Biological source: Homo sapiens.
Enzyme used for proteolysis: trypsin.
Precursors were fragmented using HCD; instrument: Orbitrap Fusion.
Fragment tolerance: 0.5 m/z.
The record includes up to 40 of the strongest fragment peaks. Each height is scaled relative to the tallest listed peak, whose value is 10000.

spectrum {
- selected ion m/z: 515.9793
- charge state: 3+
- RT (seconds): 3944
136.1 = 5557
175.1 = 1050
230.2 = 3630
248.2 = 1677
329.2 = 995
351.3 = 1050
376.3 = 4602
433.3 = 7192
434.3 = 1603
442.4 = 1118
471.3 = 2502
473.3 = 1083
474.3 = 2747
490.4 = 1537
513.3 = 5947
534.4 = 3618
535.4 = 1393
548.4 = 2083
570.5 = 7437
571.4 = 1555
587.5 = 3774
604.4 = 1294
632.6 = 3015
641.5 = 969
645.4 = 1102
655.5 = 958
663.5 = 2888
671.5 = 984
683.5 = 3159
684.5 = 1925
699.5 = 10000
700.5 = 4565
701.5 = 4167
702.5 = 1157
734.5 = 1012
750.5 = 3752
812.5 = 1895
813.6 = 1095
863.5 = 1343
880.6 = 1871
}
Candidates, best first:
- [TMT6plex]-LAGVELAETGK[TMT6plex]	99%
PTMs: a TMT 6/10/11-plex tag on the N-terminus and a TMT 6/10/11-plex tag on K11
Formula: C63[13C]8H122N14[15N]2O21
Calculated monoisotopic mass: 1544.9180 Da
Precursor mass error: -1.2 ppm
Bonds covered: 8 of 10
Protein's organism: Homo sapiens
Residues whose order the peaks leave open: L1-G3
Marked peaks:
376.3,y1+
433.3,y2+
434.3,y2+ isotope
442.4,b7++
471.3,b3+
534.4,y3+
535.4,y3+ isotope
548.4,b9-H2O++
570.5,b4+
571.4,b4+ isotope
645.4,y4-H2O+
663.5,y4+
699.5,b5+
700.5,b5+ isotope
734.5,y5+
812.5,b6+
813.6,b6+ isotope